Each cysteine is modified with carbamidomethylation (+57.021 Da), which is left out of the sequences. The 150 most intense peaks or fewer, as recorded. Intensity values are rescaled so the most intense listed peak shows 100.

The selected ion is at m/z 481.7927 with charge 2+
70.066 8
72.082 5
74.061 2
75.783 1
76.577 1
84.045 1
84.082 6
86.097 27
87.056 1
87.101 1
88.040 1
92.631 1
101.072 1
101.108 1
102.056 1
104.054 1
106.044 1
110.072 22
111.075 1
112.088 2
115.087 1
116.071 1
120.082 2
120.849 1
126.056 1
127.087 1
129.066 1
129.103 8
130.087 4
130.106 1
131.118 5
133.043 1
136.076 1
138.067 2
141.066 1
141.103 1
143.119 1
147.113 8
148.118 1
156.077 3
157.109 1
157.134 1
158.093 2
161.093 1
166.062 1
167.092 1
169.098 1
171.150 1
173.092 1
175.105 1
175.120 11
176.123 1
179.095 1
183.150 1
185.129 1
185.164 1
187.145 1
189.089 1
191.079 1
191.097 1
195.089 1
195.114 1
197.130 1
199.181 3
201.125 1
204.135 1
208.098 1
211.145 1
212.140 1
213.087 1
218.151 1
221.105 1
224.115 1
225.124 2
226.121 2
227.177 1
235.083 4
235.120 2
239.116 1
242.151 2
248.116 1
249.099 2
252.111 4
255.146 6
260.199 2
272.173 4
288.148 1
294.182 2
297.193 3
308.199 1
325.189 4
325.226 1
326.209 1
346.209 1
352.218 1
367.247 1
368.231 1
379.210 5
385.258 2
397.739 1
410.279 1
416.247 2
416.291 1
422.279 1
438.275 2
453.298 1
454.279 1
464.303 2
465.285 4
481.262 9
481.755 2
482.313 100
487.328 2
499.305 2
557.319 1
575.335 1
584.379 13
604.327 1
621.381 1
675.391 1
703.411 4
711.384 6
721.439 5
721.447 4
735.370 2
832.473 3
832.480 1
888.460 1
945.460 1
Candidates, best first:
- IQHPAGVLK: 0.99
Modified residues: none
Molecular formula: C44H75N13O11
Monoisotopic mass: 961.5709 Da
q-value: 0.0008
From protein: Cyclic pyranopterin monophosphate synthase 1 (moaA1, A0ABY3YUF3)
Residues: 48-56
Organism: Streptomyces rimosus
Ion assignments: 86.097 immonium L/I, 110.072 immonium H, 584.379 y6, 129.103 y1-H2O, 70.066 immonium P, 147.113 y1, 84.082 immonium K-NH3, 379.210 b3, 72.082 immonium V, 721.439 y7, 130.087 y1-NH3, 325.189 internal PAGV, 832.473 y8-NH3, 242.151 b2, 235.120 internal HP, 260.199 y2, 487.328 y5, 225.124 b2-NH3, 438.275 internal PAGVL, 226.121 internal PAG, 101.072 immonium Q, 87.101 immonium L/I isotope, 416.291 y4, 111.075 immonium H isotope, 130.106 y1-H2O isotope, 84.045 immonium Q-NH3, 604.327 b6, 141.103 internal PA-CO, 169.098 internal PA, 129.066 internal AG, 101.108 immonium K, 148.118 y1 isotope

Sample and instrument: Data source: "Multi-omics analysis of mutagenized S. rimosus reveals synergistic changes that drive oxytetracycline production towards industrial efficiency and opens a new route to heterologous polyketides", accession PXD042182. Origin (species): Streptomyces rimosus subsp. rimosus. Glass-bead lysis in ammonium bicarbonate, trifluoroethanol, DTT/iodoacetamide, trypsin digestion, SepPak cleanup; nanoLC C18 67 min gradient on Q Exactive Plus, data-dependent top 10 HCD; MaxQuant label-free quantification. Protease for the digest: trypsin. Fragments with a clear isotope pattern were recalculated as singly charged ions.